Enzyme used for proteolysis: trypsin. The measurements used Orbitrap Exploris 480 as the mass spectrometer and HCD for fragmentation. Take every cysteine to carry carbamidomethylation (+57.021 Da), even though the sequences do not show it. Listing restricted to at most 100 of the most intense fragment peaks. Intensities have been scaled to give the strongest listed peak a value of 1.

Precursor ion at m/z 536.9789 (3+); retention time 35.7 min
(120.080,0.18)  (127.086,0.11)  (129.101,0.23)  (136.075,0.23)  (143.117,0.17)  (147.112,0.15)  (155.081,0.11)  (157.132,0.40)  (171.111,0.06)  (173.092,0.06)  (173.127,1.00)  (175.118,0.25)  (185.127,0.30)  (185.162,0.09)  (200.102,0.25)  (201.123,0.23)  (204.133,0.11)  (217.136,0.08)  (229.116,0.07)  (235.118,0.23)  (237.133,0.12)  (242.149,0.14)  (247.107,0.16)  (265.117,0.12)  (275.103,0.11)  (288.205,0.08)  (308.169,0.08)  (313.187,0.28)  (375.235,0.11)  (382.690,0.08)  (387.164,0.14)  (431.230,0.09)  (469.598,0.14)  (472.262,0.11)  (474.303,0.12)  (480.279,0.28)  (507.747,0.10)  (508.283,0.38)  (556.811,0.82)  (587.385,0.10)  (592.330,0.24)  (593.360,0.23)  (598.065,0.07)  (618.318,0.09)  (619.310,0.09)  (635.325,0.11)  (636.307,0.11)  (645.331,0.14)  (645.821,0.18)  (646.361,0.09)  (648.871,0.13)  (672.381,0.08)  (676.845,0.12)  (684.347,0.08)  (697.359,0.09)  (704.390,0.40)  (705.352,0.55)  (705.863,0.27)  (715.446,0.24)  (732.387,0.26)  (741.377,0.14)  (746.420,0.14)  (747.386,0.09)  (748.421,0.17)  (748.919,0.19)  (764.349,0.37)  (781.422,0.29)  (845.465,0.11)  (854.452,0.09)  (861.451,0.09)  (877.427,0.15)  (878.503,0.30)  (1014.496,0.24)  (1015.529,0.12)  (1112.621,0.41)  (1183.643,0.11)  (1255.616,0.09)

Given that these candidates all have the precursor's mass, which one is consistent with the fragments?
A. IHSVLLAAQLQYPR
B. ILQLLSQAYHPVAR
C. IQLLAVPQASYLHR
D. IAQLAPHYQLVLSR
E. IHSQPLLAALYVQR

D (IAQLAPHYQLVLSR).

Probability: 99%
Fragment assignments: [(556.811, "y9^2+"), (1112.621, "y9"), (157.132, "a2"), (704.390, "y12-17^2+"), (508.283, "y8^2+"), (878.503, "y7"), (185.127, "b2"), (313.187, "b3"), (480.279, "b5-17"), (175.118, "y1"), (592.330, "y10^2+"), (715.446, "y6"), (136.075, "Imm-Y"), (748.919, "y13^2+ isotope"), (748.421, "y13^2+"), (648.871, "y11^2+"), (474.303, "y4"), (1183.643, "y10"), (375.235, "y3"), (587.385, "y5")]